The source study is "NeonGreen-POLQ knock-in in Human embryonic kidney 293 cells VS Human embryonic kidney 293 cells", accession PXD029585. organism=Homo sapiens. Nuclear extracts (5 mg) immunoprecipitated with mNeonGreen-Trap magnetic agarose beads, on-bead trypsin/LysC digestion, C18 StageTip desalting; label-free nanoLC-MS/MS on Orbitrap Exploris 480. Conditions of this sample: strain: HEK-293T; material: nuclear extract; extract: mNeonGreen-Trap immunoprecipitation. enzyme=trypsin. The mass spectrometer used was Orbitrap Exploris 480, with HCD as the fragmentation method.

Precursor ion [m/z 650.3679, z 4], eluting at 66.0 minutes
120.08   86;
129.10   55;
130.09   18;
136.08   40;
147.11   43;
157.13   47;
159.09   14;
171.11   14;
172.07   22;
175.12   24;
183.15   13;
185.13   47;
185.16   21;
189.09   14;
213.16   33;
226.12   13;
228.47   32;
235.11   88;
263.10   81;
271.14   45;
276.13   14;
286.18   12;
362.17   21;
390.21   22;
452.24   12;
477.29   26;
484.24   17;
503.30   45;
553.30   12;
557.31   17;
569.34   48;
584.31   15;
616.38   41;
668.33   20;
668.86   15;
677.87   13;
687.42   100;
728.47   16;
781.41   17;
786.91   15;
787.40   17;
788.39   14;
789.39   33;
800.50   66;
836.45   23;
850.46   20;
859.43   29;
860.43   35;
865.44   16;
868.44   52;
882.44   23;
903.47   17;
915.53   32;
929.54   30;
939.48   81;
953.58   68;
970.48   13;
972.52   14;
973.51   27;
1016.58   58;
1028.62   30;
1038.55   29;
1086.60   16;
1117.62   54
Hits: {"GPLRADHGVPLPGSPPPTVALPLPSR": "60%"}
Measured neutral mass: 2597.442 Da
Fragment ions:
953.58 → y9
569.34 → y5
477.29 → y9²⁺
175.12 → y1
903.47 → b9
557.31 → b11²⁺
668.86 → b14-H2O²⁺
677.87 → b14²⁺
452.24 → b9²⁺
Probable co-eluting peptide: DFVASIDATYAK [z=2] - y1 147.11, b2 263.10, b3 362.17, y5 553.30, y6 668.33, y7 781.41, y8 868.44, y9 939.48, y10 1038.55